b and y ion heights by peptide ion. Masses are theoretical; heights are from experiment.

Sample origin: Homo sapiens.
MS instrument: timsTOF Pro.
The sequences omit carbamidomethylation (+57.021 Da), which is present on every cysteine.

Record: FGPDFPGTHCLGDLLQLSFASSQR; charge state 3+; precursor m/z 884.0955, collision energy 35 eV
> 303.1775 29 [y2],
> 390.2096 40 [y3],
> 391.6932 28 [y7^2+],
> 417.1768 58 [b4],
> 477.2416 56 [y4],
> 512.2645 27 [y9^2+],
> 548.2787 100 [y5],
> 564.2453 31 [b5],
> 695.3471 70 [y6],
> 701.2982 50 [b13^2+],
> 718.3195 23 [b7],
> 757.8403 32 [b14^2+],
> 782.3792 92 [y7],
> 814.3823 38 [b15^2+],
> 819.3672 28 [b8],
> 878.4116 46 [b16^2+],
> 895.4632 44 [y8],
> 934.9536 20 [b17^2+],
> 956.4261 14 [b9],
> 978.4697 35 [b18^2+],
> 995.4942 33 [y18^2+],
> 1023.5218 51 [y9],
> 1044.0205 42 [y19^2+],
> 1052.0039 14 [b19^2+],
> 1087.5225 42 [b20^2+],
> 1117.5548 19 [y20^2+],
> 1136.6058 19 [y10],
> 1174.5544 25 [b22^2+],
> 1175.0682 24 [y21^2+],
> 1223.5946 5 [y22^2+],
> 1229.5408 13 [b11],
> 1249.6899 22 [y11],
> 1252.1053 22 [y23^2+]

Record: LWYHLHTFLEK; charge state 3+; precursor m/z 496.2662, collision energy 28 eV
> 276.1554 35 [y2],
> 300.1707 77 [b2],
> 389.2395 26 [y3],
> 425.7216 58 [b6^2+],
> 512.7823 100 [y8^2+],
> 536.3079 8 [y4],
> 594.3140 59 [y9^2+],
> 600.2929 43 [b4],
> 637.3555 71 [y5],
> 687.3537 83 [y10^2+],
> 713.3770 26 [b5],
> 774.4145 44 [y6],
> 850.4359 29 [b6],
> 887.4985 42 [y7],
> 1024.5575 30 [y8]

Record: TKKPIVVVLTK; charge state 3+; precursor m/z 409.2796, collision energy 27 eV
> 230.1499 28 [b2],
> 248.1605 49 [y2],
> 284.6945 44 [b5^2+],
> 334.2287 44 [b6^2+],
> 358.2449 54 [b3],
> 361.2445 63 [y3],
> 383.7629 12 [b7^2+],
> 433.2971 33 [b8^2+],
> 455.2976 23 [b4],
> 460.3130 100 [y4],
> 540.3630 17 [b10^2+],
> 559.3813 22 [y5],
> 568.3817 35 [b5],
> 658.4498 14 [y6],
> 667.4501 66 [b6],
> 766.5186 25 [b7],
> 771.5339 13 [y7],
> 868.5866 27 [y8]

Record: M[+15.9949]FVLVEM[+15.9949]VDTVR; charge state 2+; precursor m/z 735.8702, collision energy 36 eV
> 295.1111 100 [b2],
> 375.2350 8 [y3],
> 394.1795 59 [b3],
> 490.2620 18 [y4],
> 507.2636 23 [b4],
> 589.3304 25 [y5],
> 606.3320 36 [b5],
> 735.3746 8 [b6],
> 736.3658 34 [y6],
> 865.4084 63 [y7],
> 882.4100 38 [b7],
> 964.4768 42 [y8],
> 981.4784 15 [b8],
> 1077.5609 10 [y9],
> 1176.6293 30 [y10]

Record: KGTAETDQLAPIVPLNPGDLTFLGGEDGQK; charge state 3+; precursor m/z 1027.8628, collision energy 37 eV
> 508.2564 48 [b10^2+],
> 556.7828 63 [b11^2+],
> 613.3248 85 [b12^2+],
> 633.2839 62 [y6],
> 662.8590 43 [b13^2+],
> 690.3053 56 [y7],
> 717.3490 58 [y14^2+],
> 774.3704 43 [y15^2+],
> 879.4388 100 [y17^2+],
> 928.9731 54 [y18^2+],
> 950.4578 60 [y9],
> 1015.5055 62 [b10],
> 1034.0415 68 [y20^2+],
> 1196.6416 43 [b23^2+],
> 1324.7107 9 [b13],
> 1336.6379 27 [y13],
> 1433.6907 43 [y14]

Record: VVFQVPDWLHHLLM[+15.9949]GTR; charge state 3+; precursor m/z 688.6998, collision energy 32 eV
> 333.1881 57 [y3],
> 346.2125 61 [b3],
> 474.2711 18 [b4],
> 480.2235 52 [y4],
> 490.7584 75 [y8^2+],
> 573.3395 30 [b5],
> 593.3076 31 [y5],
> 640.3400 52 [y10^2+],
> 679.8538 55 [b11^2+],
> 746.3799 43 [y12^2+],
> 795.9141 51 [y13^2+],
> 843.4506 36 [y7],
> 933.4776 100 [y15^2+],
> 980.5095 19 [y8],
> 1221.6415 9 [b10],
> 1279.6729 9 [y10]

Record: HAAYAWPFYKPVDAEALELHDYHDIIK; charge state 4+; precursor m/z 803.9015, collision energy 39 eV
> 209.1033 58 [b2],
> 260.1969 41 [y2],
> 280.1404 24 [b3],
> 350.6637 91 [b6^2+],
> 373.2809 82 [y3],
> 399.1901 64 [b7^2+],
> 443.2037 36 [b4],
> 452.2322 30 [y7^2+],
> 488.3079 37 [y4],
> 514.2408 50 [b5],
> 520.7616 52 [y8^2+],
> 577.3036 38 [y9^2+],
> 625.3668 18 [y5],
> 641.8250 100 [y10^2+],
> 666.8298 34 [b11^2+],
> 698.3670 31 [y11^2+],
> 700.3202 94 [b6],
> 716.3641 22 [b12^2+],
> 733.8856 51 [y12^2+],
> 788.4301 37 [y6],
> 797.3729 34 [b7],
> 798.4069 19 [y13^2+],
> 873.9174 75 [b15^2+],
> 891.4388 61 [y15^2+],
> 903.4570 27 [y7],
> 940.9731 38 [y16^2+],
> 944.4413 48 [b8],
> 989.4995 73 [y17^2+],
> 1040.5160 45 [y8],
> 1053.5470 39 [y18^2+],
> 1107.5046 15 [b9],
> 1153.6000 8 [y9],
> 1155.5708 55 [b20^2+],
> 1213.0842 42 [b21^2+],
> 1282.6426 36 [y10]